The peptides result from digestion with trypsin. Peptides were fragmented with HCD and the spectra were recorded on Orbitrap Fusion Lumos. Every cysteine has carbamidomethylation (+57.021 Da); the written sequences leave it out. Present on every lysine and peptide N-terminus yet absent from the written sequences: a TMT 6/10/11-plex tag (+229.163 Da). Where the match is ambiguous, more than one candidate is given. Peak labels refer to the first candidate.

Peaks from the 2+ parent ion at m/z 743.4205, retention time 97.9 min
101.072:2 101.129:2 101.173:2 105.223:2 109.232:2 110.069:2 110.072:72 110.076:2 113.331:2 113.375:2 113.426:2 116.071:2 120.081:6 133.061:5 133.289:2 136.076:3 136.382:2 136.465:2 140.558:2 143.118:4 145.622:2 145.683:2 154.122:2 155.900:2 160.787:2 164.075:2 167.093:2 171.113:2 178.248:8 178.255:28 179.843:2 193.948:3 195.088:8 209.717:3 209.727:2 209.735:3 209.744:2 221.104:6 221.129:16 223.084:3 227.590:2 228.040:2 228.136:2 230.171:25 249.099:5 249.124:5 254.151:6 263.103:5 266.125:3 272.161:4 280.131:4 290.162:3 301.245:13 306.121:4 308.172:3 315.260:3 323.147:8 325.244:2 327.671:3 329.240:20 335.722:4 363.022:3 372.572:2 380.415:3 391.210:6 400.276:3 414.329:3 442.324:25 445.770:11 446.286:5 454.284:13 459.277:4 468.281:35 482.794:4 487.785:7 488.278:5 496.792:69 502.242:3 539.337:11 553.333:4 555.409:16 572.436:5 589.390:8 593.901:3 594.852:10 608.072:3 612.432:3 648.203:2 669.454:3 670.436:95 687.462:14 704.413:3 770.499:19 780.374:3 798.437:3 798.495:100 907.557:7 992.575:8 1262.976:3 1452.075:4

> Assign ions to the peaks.
y1+	133.06
y2+	280.13
b1+	329.24
b2+	442.32
b3+	555.41
b4+	670.44
b5+	798.50
b6++	468.28
b7+	992.58
b7++	496.79
b8++	553.33
y2-NH3+	263.10
b6-H2O++	459.28
b7-H2O++	487.79
b7-NH3++	488.28
b9-H2O++	594.85
a1+	301.25
a2+	414.33
a5+	770.50
int(GI-CO)	143.12
int(HG-CO)	167.09
int(GI)	171.11
int(HG)	195.09
int(TF-CO)	221.13
int(TF)	249.12
int(GIT-H2O)	254.15
int(QH)	266.13
int(GIT)	272.16
int(HGI)	308.17
int(QHG)	323.15
Imm-Q	101.07
Imm-H	110.07
Imm-F	120.08
tag ion	230.17

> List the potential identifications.
- VLLDQHGITFN, 0.99

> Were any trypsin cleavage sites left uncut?
Count: 0.

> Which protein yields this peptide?
Radical SAM domain protein (Dhaf_1925, B8FR50), residues 219 to 229.

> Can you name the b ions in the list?
b1, b2, b3, b4, b5, b6, b7 and b8.

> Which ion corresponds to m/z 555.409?
At m/z 555.409: b3+, corresponding to the first 3 residues (VLL), charge 1+.